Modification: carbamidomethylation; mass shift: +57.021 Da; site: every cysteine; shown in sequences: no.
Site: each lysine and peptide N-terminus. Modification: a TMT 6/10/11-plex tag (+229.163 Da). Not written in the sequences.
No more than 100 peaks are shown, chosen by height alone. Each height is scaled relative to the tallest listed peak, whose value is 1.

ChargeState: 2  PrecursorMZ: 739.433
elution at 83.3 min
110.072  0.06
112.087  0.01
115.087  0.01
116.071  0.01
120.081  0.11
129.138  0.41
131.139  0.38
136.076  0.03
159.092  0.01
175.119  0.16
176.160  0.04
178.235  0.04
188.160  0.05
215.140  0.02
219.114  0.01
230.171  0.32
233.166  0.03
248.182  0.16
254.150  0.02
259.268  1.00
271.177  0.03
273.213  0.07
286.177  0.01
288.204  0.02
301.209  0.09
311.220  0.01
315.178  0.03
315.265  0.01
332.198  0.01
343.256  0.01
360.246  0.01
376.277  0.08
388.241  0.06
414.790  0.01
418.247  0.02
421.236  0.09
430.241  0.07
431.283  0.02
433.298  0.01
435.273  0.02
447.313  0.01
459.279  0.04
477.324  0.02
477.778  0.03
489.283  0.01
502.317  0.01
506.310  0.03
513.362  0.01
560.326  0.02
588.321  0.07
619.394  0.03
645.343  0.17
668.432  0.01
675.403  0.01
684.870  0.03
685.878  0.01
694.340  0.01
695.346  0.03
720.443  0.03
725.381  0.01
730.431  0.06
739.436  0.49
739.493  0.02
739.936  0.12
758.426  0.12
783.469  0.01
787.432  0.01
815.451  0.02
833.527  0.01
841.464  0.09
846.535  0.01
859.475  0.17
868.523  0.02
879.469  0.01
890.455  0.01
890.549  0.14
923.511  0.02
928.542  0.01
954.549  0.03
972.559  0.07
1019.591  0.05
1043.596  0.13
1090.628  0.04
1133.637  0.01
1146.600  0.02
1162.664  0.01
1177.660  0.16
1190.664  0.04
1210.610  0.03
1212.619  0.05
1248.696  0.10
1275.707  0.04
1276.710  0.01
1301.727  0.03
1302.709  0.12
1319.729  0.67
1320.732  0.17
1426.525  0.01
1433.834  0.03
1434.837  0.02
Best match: ASAEGITLAFLR
Probability correct: 99%
Molecular formula: C64[13C]4H113N16[15N]O19 | Monoisotopic mass: 1476.8503 Da | Matched intensity: 53% | Backbone bonds with an ion: 11 of 11 | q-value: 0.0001 | Protein's organism: Bacillus subtilis | Measured neutral mass: 1476.851 Da | Residues the ladder does not order: none
Fragment ions: {"175.119": "y(1)", "288.204": "y(2)", "435.273": "y(3)", "506.310": "y(4)", "619.394": "y(5)", "720.443": "y(6)", "833.527": "y(7)", "890.549": "y(8)", "1019.591": "y(9)", "1090.628": "y(10)", "1177.660": "y(11)", "301.209": "b(1)", "388.241": "b(2)", "459.279": "b(3)", "588.321": "b(4)", "645.343": "b(5)", "758.426": "b(6)", "859.475": "b(7)", "972.559": "b(8)", "1043.596": "b(9)", "1190.664": "b(10)", "271.177": "y(2)-NH3", "418.247": "y(3)-NH3", "489.283": "y(4)-NH3", "841.464": "b(7)-H2O", "954.549": "b(8)-H2O", "273.213": "a(1)", "360.246": "a(2)", "431.283": "a(3)", "560.326": "a(4)", "1162.664": "a(10)", "730.431": "precursor-H2O++", "739.436": "precursor++", "286.177": "TLA internal", "332.198": "LAF internal", "112.087": "imm R-NH3", "120.081": "imm F", "230.171": "tag ion", "129.138": "reporter", "131.139": "reporter", "739.936": "precursor++ 13C"}

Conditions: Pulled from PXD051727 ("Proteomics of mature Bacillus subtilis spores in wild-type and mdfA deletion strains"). In terms of species, the sample is from Bacillus subtilis PY79. The sample: strain: PY79; material: mature spores; extract: high pH reversed-phase peptide fraction; fraction: 6. Protease used: trypsin. Spectrometer: Orbitrap Fusion.